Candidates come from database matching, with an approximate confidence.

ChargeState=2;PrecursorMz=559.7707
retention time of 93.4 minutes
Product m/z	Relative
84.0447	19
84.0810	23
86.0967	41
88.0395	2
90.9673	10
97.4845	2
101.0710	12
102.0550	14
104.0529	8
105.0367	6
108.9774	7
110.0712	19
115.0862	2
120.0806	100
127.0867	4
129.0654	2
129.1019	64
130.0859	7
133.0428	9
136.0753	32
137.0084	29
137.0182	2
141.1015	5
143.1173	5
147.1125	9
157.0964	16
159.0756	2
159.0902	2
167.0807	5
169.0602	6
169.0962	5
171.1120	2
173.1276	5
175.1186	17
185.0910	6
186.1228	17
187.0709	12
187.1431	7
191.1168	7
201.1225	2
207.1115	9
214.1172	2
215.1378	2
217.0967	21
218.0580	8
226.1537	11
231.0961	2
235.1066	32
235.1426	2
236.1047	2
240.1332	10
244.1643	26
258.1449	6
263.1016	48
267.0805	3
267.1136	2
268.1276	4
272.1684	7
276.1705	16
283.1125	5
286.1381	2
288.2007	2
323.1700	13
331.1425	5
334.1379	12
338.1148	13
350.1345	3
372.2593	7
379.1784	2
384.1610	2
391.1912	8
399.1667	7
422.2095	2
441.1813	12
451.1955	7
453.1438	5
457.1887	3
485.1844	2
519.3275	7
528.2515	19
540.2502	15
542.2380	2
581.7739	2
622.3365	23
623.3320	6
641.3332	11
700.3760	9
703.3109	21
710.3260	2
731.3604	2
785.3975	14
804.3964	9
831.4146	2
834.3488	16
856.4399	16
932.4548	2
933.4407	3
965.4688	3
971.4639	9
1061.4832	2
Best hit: FDAYCFKPK
Reliability: 99%
Matched intensity: 44% | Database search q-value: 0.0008
Ions assigned:
84.0810: imm(K-NH3)
88.0395: imm(D)
120.0806: imm(F)
129.1019: y1-H2O
130.0859: y1-NH3
136.0753: imm(Y)
147.1125: y1
226.1537: y2-H2O
235.1066: a2
244.1643: y2
263.1016: b2
334.1379: b3
338.1148: int AYC
350.1345: int DAY
372.2593: y3
379.1784: int CFK
453.1438: int DAYC
485.1844: int AYCF
519.3275: y4
542.2380: int YCFK
622.3365: y5
785.3975: y6
856.4399: y7
971.4639: y8

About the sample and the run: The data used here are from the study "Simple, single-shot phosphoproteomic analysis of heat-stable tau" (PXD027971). The study covers Macaca mulatta and Rattus norvegicus. Sample details: material: dorsolateral prefrontal cortex; time: 25.3 years of age; age group: aged; extract: heat-stable fraction, total lysate (unenriched). Digest: trypsin. Acquisition instrument: Q Exactive.